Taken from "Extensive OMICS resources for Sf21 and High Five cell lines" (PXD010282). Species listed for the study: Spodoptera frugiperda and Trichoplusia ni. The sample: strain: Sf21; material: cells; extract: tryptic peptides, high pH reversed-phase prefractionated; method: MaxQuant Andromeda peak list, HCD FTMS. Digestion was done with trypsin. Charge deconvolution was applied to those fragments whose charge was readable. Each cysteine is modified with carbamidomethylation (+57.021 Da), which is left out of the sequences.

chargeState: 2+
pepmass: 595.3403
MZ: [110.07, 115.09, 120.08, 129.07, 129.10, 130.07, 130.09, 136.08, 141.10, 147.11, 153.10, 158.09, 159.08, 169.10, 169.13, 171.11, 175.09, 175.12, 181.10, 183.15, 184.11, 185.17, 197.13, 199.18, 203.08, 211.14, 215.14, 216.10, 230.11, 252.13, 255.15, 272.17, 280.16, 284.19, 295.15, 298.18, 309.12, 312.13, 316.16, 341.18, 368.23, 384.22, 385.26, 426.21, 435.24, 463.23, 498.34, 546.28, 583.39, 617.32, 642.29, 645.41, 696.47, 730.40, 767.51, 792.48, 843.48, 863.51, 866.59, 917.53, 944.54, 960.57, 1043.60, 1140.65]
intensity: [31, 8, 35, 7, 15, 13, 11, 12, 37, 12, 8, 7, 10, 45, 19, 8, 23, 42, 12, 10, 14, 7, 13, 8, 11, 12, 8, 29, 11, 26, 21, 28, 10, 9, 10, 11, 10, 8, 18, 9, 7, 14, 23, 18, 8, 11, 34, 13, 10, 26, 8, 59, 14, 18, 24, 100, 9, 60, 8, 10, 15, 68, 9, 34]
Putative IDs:
1. AGTPAFFILPR	secure
Precursor mass error: +0.4 ppm
Explained intensity: 54%
Bonds covered: 9 of 10
Precursor neutral mass: 1188.666 Da
Order taken from the database: A1-G2
Explained peaks: 175.12 (y1+) | 272.17 (y2+) | 385.26 (y3+) | 498.34 (y4+) | 645.41 (y5+) | 792.48 (y6+) | 863.51 (y7+) | 960.57 (y8+) | 129.07 (b2+) | 230.11 (b3+) | 158.09 (y1-NH3+) | 255.15 (y2-NH3+) | 368.23 (y3-NH3+) | 1043.60 (y9-H2O+) | 141.10 (internal PA-CO) | 159.08 (internal GT) | 169.10 (internal PA) | 183.15 (internal LP-CO) | 211.14 (internal LP) | 295.15 (internal FF) | 316.16 (internal PAF) | 463.23 (internal PAFF) | 120.08 (imm(F))